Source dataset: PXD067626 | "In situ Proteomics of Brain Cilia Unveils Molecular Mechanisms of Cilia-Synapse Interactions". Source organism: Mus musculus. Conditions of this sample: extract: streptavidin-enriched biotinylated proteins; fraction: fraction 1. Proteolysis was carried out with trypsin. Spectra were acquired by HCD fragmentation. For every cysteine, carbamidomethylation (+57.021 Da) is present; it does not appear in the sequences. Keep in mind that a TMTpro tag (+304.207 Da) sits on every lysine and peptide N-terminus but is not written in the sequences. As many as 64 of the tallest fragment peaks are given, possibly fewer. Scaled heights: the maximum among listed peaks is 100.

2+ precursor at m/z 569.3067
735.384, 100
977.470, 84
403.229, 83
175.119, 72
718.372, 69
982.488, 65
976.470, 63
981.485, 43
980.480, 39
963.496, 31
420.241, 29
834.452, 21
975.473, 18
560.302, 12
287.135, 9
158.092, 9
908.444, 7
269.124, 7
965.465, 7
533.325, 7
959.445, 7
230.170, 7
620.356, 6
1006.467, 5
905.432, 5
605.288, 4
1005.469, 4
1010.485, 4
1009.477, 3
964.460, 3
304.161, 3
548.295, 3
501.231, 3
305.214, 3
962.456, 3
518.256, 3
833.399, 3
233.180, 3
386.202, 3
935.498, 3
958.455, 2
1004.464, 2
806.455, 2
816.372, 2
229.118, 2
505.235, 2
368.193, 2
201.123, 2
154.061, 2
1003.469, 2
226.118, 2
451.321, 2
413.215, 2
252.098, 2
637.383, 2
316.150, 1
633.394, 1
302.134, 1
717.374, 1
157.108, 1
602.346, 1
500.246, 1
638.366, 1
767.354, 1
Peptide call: DISDVER
Match confidence: 0.99
Matched intensity: 54% | Bond coverage: 6 of 6 | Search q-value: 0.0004 | Protein match: Inorganic pyrophosphatase (Ppa1, Q9D819) | Taxon: Mus musculus | Precursor neutral mass: 1136.599 Da | Order not shown by the fragments: none
Ion assignments: b(4) 735.384, y(3) 403.229, y(1) 175.119, y(6) 718.372, b(6) 963.496, b(1) 420.241, b(5) 834.452, precursor-H2O 2+ 560.302, y(2)-NH3 287.135, y(1)-NH3 158.092, b(2) 533.325, b(3) 620.356, y(5) 605.288, y(2) 304.161, y(4)-NH3 501.231, intact tag 305.214, y(4) 518.256, y(3)-NH3 386.202, a(6) 935.498, a(5) 806.455, int. VE 229.118, int. IS 201.123, int. ISD 316.150, int. SDV 302.134, b(4)-H2O 717.374, y(1)-H2O 157.108, b(3)-H2O 602.346, y(4)-H2O 500.246